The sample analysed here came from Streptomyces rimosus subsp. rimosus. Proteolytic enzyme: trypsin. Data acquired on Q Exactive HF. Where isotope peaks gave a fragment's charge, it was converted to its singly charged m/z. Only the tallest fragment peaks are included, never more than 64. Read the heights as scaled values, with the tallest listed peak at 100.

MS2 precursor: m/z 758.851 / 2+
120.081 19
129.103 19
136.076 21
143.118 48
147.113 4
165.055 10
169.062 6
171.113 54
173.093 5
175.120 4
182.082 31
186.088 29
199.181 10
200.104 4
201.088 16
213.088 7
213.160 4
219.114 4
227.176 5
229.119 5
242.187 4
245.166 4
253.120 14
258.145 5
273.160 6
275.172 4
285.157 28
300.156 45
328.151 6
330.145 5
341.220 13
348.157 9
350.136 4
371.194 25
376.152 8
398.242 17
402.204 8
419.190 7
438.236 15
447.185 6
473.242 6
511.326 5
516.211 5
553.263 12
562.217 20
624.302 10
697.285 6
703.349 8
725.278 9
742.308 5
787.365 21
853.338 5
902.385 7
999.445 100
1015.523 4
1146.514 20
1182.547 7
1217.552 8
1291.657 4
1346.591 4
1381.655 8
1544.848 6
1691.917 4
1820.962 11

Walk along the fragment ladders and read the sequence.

The 2+ precursor ion, m/z 758.851, has neutral mass 1515.687 Da.

The y ions, taken from the C-terminus, build up from water plus a proton (19.018):
y1 147.113: +128.095 = K
y2 275.172: +128.059 = Q
y3 438.236: +163.064 = Y
y4 553.263: +115.027 = D
y5 624.302: +71.039 = A
y6 787.365: +163.063 = Y
y7 902.385: +115.020 = D
y8 999.445: +97.060 = P
y9 1146.514: +147.069 = F
y10 1217.552: +71.038 = A
y11 1346.591: +129.039 = E
Step from the final y ion to the whole peptide (MH+): 170.10 = tentatively A + V, or G + L/I, order unknown

b ladder (N-terminus first), start = proton (1.007):
b2 171.113: +170.106 = tentatively A + V, or G + L/I, order unknown
b3 300.156: +129.043 = E
b4 371.194: +71.038 = A

These steps get as far as <gap 170.106>EAFPDYADYQK, leaving the gaps open.

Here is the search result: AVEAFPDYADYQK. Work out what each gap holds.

AV weighs 170.106, for the gap of 170.106.
Calculated mass 1515.688 Da; observed 1515.687 Da.

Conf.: 0.99
Assignments: 120.081 = imm. F | 129.103 = y1-H2O | 136.076 = imm. Y | 143.118 = a2 | 147.113 = y1 | 171.113 = b2 | 173.093 = int EA-CO | 201.088 = int EA | 213.088 = int PD | 219.114 = int AF | 229.119 = int VE | 258.145 = y2-NH3 | 275.172 = y2 | 300.156 = b3 | 330.145 = int EAF-H2O | 348.157 = int EAF | 350.136 = int DYA | 371.194 = b4 | 376.152 = int PDY | 438.236 = y3 | 447.185 = int PDYA | 553.263 = y4 | 562.217 = int PDYAD | 624.302 = y5 | 725.278 = int PDYADY | 787.365 = y6 | 902.385 = y7 | 999.445 = y8 | 1146.514 = y9 | 1217.552 = y10 | 1346.591 = y11